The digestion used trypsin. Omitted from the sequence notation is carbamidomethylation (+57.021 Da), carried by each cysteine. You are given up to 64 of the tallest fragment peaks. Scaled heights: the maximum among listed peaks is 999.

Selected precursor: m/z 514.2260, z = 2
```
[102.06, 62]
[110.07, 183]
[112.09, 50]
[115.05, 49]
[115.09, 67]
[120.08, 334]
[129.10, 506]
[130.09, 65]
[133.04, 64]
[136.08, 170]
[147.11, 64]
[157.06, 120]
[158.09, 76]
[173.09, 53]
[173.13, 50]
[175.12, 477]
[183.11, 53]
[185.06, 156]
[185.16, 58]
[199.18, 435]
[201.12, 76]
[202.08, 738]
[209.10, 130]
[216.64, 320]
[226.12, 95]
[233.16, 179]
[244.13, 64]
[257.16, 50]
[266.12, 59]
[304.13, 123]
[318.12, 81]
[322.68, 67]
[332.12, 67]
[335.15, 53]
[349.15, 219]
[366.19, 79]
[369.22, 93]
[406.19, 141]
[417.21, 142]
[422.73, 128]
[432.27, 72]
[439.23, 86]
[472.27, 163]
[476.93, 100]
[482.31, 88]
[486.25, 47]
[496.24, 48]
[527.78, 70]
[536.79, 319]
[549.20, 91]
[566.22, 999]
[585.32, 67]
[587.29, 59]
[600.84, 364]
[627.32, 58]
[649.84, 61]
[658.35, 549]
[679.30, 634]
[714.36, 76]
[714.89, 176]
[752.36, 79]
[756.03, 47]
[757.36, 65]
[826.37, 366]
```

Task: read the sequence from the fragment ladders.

At charge 2+, a precursor m/z of 514.2260 gives a neutral mass of 1026.437 Da.

With water plus a proton (19.018) as the starting point, the y ladder from the C-terminus reads:
y1 175.12: +156.10 = R
y2 335.15: +160.03 = C(+57.02)
y3 406.19: +71.04 = A
y4 566.22: +160.03 = C(+57.02)
y5 679.30: +113.08 = L/I
y6 826.37: +147.07 = F
Remaining mass between the last y ion and MH+: 201.07 = a gap that fits N + S (order open)

b series, read from the N-terminus, beginning at a proton (1.007):
b2 202.08: +201.07 = a gap that fits N + S (order open)
b3 349.15: +147.07 = F

Together the steps give <gap 201.07>FLCACR, with each open stretch written as its mass. L is written for L/I.

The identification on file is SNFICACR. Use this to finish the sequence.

SN accounts for the 201.07 gap (calc. 201.075).
Whole peptide: calculated 1026.438 Da, measured 1026.437.

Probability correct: 99%
Peak identities:
y4 566.22
b2 202.08
y5 679.30
y1 175.12
y6 826.37
imm(F) 120.08
b3 349.15
b2-NH3 185.06
y3 406.19
y4-NH3 549.20
y2-NH3 318.12
y1-NH3 158.09
b3-NH3 332.12
imm(C(cam)) 133.04
y2 335.15
imm(R-NH3) 112.09